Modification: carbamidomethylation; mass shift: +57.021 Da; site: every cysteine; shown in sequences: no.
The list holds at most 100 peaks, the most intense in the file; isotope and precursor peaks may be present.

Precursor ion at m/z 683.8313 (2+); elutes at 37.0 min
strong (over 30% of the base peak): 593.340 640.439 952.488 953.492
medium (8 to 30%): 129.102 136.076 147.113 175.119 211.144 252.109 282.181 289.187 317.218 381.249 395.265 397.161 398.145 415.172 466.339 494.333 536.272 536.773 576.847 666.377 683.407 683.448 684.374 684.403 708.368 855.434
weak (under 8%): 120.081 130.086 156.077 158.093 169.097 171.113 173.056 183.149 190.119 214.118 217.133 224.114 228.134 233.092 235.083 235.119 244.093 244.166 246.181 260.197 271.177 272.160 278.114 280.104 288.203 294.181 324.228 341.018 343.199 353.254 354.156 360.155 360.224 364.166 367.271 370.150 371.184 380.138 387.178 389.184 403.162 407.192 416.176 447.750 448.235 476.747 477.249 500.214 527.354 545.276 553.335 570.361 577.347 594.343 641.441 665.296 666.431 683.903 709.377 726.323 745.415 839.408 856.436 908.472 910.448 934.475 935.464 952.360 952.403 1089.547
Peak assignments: 120.08 -> imm(F), 136.08 -> imm(Y), 158.09 -> y1-17, 173.06 -> int DG, 175.12 -> y1, 224.11 -> int NH-28, 235.12 -> int HP, 252.11 -> int NH, 271.18 -> y2-17, 278.11 -> b2, 288.20 -> y2, 360.16 -> int PFD, 387.18 -> a3, 397.16 -> b3-18, 398.15 -> b3-17, 415.17 -> b3, 416.18 -> b3 isotope, 476.75 -> y8(2+), 477.25 -> y8(2+) isotope, 536.27 -> y9-18(2+), 536.77 -> y9-18(2+) isotope, 545.28 -> y9(2+), 593.34 -> y5, 594.34 -> y5 isotope, 665.30 -> int PFDGTF, 708.37 -> y6, 709.38 -> y6 isotope, 855.43 -> y7, 856.44 -> y7 isotope, 934.48 -> y8-18, 935.46 -> y8-17, 952.49 -> y8, 953.49 -> y8 isotope, 1089.55 -> y9
Potential peptides:
#1 YNHPFDGTFIR (prob. 0.99)
PTMs: none | Theoretical neutral mass: 1365.6466 Da | Intensity explained: 48% | Bond coverage: 7 of 10 | Residues whose order the peaks leave open: Y1-N2, G7-F9

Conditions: The biological source of the sample is Homo sapiens. Sample conditions: clinical group: histologically normal; time: adult; material: monocytes; extract: basic reversed-phase peptide fractionation; method: basic reversed-phase fractionation, LTQ Orbitrap Elite; fraction: 24. Fragmentation by HCD.